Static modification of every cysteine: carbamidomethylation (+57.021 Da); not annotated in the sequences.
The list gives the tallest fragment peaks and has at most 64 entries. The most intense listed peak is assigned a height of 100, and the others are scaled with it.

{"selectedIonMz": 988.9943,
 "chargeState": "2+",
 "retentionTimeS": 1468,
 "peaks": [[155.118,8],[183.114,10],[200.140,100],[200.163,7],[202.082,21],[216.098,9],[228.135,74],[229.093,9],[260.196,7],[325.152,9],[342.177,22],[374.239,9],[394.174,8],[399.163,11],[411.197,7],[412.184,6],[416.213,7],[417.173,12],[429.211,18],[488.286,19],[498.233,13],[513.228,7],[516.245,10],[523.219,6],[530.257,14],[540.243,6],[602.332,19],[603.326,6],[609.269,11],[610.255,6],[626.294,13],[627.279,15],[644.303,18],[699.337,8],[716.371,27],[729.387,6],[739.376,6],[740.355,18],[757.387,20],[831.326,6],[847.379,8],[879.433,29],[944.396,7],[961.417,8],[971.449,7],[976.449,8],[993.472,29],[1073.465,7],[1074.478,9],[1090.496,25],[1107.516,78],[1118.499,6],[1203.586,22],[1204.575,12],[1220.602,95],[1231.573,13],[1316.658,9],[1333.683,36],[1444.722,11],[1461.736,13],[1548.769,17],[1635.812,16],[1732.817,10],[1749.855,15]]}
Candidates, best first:
#1 NINSSQIINNYNNNNIK (0.99)
PTMs: none
Calculated mass: 1975.9712 Da
Precursor error: +1.5 ppm
Matched intensity: 83%
Bond coverage: 14 of 16
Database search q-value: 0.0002
Measured neutral mass: 1975.974 Da
Fragment assignments:
200.14 a2+
202.08 int(NS)
216.10 int(SQ)
228.14 b2+
229.09 int(NN)
260.20 y2+
325.15 b3-NH3+
342.18 b3+
374.24 y3+
411.20 b4-H2O+
412.18 b4-NH3+
416.21 int(SSQI)
417.17 int(NSSQ)
429.21 b4+
488.29 y4+
498.23 b5-H2O+
516.25 b5+
602.33 y5+
626.29 b6-H2O+
627.28 b6-NH3+
644.30 b6+
699.34 y6-NH3+
716.37 y6+
729.39 a7+
739.38 b7-H2O+
740.36 b7-NH3+
757.39 b7+
879.43 y7+
976.45 y8-NH3+
993.47 y8+
1090.50 y9-NH3+
1107.52 y9+
1203.59 y10-NH3+
1220.60 y10+
1316.66 y11-NH3+
1333.68 y11+
1444.72 y12-NH3+
1461.74 y12+
1548.77 y13+
1635.81 y14+
1732.82 y15-NH3+
1749.86 y15+

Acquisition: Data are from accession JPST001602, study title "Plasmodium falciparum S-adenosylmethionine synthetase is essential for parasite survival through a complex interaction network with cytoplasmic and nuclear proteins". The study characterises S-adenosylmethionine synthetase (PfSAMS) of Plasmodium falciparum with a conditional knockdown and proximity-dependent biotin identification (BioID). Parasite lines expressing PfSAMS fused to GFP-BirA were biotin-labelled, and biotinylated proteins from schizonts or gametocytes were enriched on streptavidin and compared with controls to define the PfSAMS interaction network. Sample details: organism: Plasmodium falciparum; strain: NF54; extract: streptavidin pull-down of biotinylated proteins; method: nanoLC-MS/MS Orbitrap Exploris 480 DDA positive mode. The proteins were cleaved with trypsin. Peptides were fragmented with HCD.